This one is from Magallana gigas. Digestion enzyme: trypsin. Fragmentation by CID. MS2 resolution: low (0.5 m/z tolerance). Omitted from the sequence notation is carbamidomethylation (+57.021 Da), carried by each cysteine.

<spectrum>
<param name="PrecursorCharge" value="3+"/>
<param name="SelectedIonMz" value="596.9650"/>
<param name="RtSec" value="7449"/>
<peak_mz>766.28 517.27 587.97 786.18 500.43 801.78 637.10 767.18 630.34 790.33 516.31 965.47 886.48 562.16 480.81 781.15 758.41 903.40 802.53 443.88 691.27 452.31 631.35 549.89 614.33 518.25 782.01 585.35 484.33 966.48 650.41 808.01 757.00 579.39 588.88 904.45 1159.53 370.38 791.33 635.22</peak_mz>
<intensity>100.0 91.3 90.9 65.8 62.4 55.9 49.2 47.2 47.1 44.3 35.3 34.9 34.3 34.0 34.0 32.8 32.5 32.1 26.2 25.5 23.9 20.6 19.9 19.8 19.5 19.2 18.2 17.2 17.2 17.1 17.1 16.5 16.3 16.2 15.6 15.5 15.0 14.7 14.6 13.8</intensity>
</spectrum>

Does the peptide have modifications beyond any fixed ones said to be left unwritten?
No modification to report.

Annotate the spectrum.
y4	517.27
y5 +I	630.34
y6 +Q	758.41
y8 +GA	886.48
y8++	443.88
y9++ +I	500.43
y10++ +V	549.89
y11++ +E	614.33
y14++ +EDV	786.18
b5	562.16
b6 +E	691.27
b7 +V	790.33
b8 +I	903.40
b8++	452.31
b9++ +G	480.81
b10++ +A	516.31
b11 +Q	1159.53
b12++ +I	637.10
b15++ +DNL	808.01
y4 isotope	518.25
y5 isotope	631.35
b7 isotope	791.33
b8 isotope	904.45

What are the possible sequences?
SMEDVEVIGAQIDNLR, 0.99